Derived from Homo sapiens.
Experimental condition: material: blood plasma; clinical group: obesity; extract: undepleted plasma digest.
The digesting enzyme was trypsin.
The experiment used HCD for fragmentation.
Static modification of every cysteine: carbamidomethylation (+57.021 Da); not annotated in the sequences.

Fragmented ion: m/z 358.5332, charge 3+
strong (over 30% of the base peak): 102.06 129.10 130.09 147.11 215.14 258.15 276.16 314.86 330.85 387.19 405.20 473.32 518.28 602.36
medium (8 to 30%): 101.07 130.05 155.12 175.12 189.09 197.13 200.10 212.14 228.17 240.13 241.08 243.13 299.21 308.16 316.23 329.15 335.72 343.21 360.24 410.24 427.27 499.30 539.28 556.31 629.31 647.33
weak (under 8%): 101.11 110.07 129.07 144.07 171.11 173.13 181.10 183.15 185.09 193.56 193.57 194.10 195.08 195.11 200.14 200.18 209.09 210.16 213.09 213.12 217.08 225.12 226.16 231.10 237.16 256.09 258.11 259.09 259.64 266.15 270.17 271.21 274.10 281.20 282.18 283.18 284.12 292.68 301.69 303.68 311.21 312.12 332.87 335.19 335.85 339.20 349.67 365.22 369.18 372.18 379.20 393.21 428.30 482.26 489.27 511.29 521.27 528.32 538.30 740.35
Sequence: KVAQELEEK [0.99]
Calculated mass: 1072.5764 Da
Precursor error: +1.2 ppm
Neutral mass: 1072.578 Da
Labelled peaks: imm. Q 101.07 | a1 101.11 | imm. E 102.06 | y1-H2O 129.10 | y1-NH3 130.09 | y1 147.11 | y3-H2O++ 194.10 | a2 200.18 | b2-H2O 210.16 | b2 228.17 | y2-H2O 258.15 | y4++ 259.64 | a3 271.21 | y2 276.16 | b3-H2O 281.20 | b3-NH3 282.18 | b3 299.21 | internal-AQE 329.15 | internal-ELE 372.18 | y3-H2O 387.19 | y3 405.20 | b4-NH3 410.24 | b4 427.27 | y4 518.28 | a5 528.32 | b5-H2O 538.30 | b5-NH3 539.28 | b5 556.31 | y5-H2O 629.31 | y5 647.33